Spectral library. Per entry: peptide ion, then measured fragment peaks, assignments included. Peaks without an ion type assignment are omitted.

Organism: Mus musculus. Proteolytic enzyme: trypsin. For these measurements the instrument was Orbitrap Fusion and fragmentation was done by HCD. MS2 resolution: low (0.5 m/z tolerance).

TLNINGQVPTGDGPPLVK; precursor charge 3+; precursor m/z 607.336
129.13 14 y1-H2O
147.12 13 y1
187.20 45 a2
215.25 20 b2
228.17 15 y2-H2O
312.18 10 b3-NH3
329.16 15 b3
371.27 13 b7 2+
414.30 6 a4
442.26 13 b4 or y9 2+
481.83 17 y10-H2O 2+
490.98 100 y10 2+
553.35 14 y5
610.40 30 y6
611.38 15 y6 iso1
724.38 17 b7-NH3
725.38 10 y7
741.35 22 b7
782.43 28 y8
783.42 13 y8 iso1
840.45 12 b8
883.46 23 y9
884.53 11 y9 iso1
980.53 68 y10
981.47 35 y10 iso1
1062.54 3 y11-NH3
1079.62 3 y11
1378.72 1 y14
Probability correct: 99%

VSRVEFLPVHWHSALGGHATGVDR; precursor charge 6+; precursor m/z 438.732
156.95 100 y1-H2O
175.06 28 y1
446.20 15 y4
527.21 13 y11 2+
534.27 15 y15 3+
547.25 19 y5
599.81 21 y17 3+
618.30 23 y6
619.24 49 b17-H2O 3+
639.48 18 y13 2+
732.46 13 y14 2+
813.34 3 b7-H2O
852.27 3 y9-NH3
869.39 9 y9
870.45 6 y9 iso1
928.56 4 b8
982.44 5 y10
1053.53 2 y11
1140.64 4 y12
Probability correct: 99%

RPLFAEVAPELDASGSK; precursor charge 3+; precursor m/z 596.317
357.85 13 b6 2+
378.19 5 y4
407.41 14 b7 2+
449.26 7 y5
452.38 100 y9 2+
487.92 8 y10 2+
564.29 10 y6
677.32 21 y7
678.36 9 y7 iso1
686.41 5 a6
714.37 63 b6
715.39 24 b6 iso1
785.47 6 a7
806.37 13 y8
813.48 37 b7
814.39 19 b7 iso1
856.50 14 a8
884.50 43 b8
885.46 22 b8 iso1
903.40 75 y9
904.40 37 y9 iso1
974.38 9 y10
1073.52 1 y11
1110.70 2 b10
1111.68 1 b10 iso1
Probability correct: 99%